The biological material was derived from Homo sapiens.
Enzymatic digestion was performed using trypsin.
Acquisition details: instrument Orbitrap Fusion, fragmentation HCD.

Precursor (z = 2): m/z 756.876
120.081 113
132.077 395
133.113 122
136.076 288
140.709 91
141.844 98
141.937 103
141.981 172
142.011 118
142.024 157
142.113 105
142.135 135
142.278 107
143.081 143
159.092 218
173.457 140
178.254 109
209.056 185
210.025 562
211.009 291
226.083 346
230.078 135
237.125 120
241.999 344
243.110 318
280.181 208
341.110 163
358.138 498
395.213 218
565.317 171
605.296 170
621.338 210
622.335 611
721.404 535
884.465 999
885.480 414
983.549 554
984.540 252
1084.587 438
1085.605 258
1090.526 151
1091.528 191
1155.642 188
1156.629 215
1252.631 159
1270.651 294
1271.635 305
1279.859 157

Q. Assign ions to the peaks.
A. 884.465 = y8 | 622.335 = y6 | 983.549 = y9 | 721.404 = y7 | 358.138 = b3 | 1084.587 = y10 | 226.083 = b2-NH3 | 243.110 = b2 | 1270.651 = y12 | 136.076 = imm. Y | 395.213 = y3 | 280.181 = y2 | 1155.642 = y11 | 565.317 = y5 | 341.110 = b3-NH3 | 1252.631 = y12-H2O

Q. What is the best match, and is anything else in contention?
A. NQDATVYVGGLDEK[+4.0251], 99%

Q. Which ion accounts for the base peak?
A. The identity of the m/z 884.465 peak is y8: the last 8 residues (YVGGLDEK), charge 1+.

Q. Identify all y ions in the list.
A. y2, y3, y5, y6, y7, y8, y9, y10, y11 and y12.